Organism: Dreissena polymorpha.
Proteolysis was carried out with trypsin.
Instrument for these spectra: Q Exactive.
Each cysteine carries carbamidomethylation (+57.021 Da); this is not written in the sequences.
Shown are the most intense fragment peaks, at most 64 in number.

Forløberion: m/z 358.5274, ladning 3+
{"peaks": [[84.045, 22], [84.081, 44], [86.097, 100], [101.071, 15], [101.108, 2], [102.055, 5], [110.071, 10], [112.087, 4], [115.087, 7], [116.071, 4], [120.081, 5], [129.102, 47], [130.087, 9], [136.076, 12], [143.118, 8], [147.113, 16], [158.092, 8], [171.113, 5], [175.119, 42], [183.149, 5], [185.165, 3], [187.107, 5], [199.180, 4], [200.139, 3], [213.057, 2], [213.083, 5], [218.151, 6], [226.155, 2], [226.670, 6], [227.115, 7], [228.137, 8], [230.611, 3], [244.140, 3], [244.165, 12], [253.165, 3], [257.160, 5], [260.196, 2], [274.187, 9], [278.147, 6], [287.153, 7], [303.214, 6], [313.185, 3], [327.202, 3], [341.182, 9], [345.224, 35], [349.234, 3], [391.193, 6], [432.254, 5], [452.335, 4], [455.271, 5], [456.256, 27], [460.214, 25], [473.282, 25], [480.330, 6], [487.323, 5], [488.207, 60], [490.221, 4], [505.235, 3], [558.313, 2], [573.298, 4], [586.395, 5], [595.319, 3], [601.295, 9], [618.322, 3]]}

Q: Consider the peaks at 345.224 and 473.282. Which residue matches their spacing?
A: The distance between the peaks is 128.058, which fits the residue mass of glutamine (Q), 128.059.

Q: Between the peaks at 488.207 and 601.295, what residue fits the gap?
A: Observed 113.088, residue mass 113.084, matched to leucine or isoleucine (L/I).

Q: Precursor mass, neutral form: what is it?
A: Take the m/z, subtract 1.00728, multiply what remains by 3, and you get 1072.560 Da.

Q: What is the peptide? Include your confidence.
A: {"SRDEIQAVR": "99%"}

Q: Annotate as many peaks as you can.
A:
immonium L/I	86.097
b4	488.207
y1	175.119
y3	345.224
y4-NH3	456.256
a4	460.214
y4	473.282
immonium E-H2O	84.045
immonium Q	101.071
y2	274.187
b5	601.295
y1-NH3	158.092
internal AV-CO	143.118
b2-NH3	227.115
immonium E	102.055
y4-H2O	455.271
y2-NH3	257.160
internal AV	171.113
a5	573.298
immonium R-NH3	112.087
internal IQA	313.185
b2	244.140

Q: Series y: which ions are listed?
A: y1, y2, y3 and y4.

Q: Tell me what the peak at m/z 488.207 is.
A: That peak, m/z 488.207, is b4: the first 4 residues (SRDE), charge 1+.

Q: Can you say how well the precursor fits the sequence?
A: The calculated m/z is 358.5281, so the error is -2.0 ppm.

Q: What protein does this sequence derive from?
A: pyruvate dehydrogenase (acetyl-transferring) (DPMN_043277, A0A9D4HXP1), residues 199 to 207.